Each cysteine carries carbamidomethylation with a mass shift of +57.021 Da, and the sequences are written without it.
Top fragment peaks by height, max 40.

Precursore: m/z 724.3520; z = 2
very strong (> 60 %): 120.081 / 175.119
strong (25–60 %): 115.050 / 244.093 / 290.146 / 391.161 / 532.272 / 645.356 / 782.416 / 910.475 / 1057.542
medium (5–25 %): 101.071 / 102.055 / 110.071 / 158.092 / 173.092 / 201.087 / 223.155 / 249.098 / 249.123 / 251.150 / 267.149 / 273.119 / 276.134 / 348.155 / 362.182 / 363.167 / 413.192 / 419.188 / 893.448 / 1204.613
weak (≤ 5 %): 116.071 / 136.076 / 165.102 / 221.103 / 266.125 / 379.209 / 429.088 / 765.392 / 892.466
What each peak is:
175.12 → y1 +R
290.15 → y2 +D
419.19 → y3 +E
532.27 → y4 +I
645.36 → y5 +L
782.42 → y6 +H
910.48 → y7 +Q
1057.54 → y8 +F
1204.61 → y9 +F
115.05 → b1 +[Carbamyl]-A
244.09 → b2 +E
391.16 → b3 +F
158.09 → y1-NH3
273.12 → y2-NH3
765.39 → y6-NH3
892.47 → y7-H2O
893.45 → y7-NH3
363.17 → a3
223.16 → internal-HL-CO
251.15 → internal-HL
266.13 → internal-QH
276.13 → internal-FQ
379.21 → internal-QHL
413.19 → internal-FQH
101.07 → imm Q
102.06 → imm E
110.07 → imm H
120.08 → imm F
Plausible peptides:
- [Carbamyl]-AEFFQHLIEDR: 0.99
Modifications: carbamylation on the N-terminus
Precursor mass error: +0.2 ppm
Bond coverage: 10 of 10
Protein match: Protein transport protein Sec24B (SEC24B, O95487)
Position in protein: 1238-1248
Taxon: Homo sapiens
Observed mass: 1446.689 Da
Order taken from the database: none

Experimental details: Sample origin: Homo sapiens. Sample conditions: clinical group: histologically normal; time: adult; material: CD4+ T cells; extract: basic reversed-phase peptide fractionation; method: basic reversed-phase fractionation, LTQ Orbitrap Velos; fraction: 23. Cleavage enzyme: trypsin. Peptides were fragmented with HCD.